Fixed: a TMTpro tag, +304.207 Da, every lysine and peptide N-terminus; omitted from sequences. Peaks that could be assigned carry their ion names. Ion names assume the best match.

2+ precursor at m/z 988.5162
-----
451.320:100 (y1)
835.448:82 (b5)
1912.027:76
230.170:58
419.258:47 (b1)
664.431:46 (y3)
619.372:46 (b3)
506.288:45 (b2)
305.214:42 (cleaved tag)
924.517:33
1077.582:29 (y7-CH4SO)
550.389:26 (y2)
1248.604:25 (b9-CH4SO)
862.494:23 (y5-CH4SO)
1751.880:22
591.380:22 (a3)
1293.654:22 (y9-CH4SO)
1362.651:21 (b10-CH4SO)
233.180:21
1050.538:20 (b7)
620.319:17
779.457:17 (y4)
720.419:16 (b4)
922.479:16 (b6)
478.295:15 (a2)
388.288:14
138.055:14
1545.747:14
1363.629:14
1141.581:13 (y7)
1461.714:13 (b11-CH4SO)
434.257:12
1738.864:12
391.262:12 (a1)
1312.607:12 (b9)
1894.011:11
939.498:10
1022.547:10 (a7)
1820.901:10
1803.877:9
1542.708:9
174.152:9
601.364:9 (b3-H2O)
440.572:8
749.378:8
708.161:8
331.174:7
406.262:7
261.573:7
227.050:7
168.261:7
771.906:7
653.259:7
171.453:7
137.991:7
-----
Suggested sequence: NSITDSQM[Oxidation]DNVK (prob. 0.99)
Calculated monoisotopic mass: 1975.0178 Da
Bond coverage: 11 of 11
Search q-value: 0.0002
Protein: BRCA1-A complex subunit Abraxas 1 (Abraxas1, Q8BPZ8)

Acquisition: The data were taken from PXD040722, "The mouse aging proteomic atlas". The sample material stems from Mus musculus. The sample: strain: C57BL/6J; genotype: wild type; mixed in run: ages 6, 15, 24 and 30 months. enzyme=trypsin. The measurements were made on Orbitrap Fusion Lumos.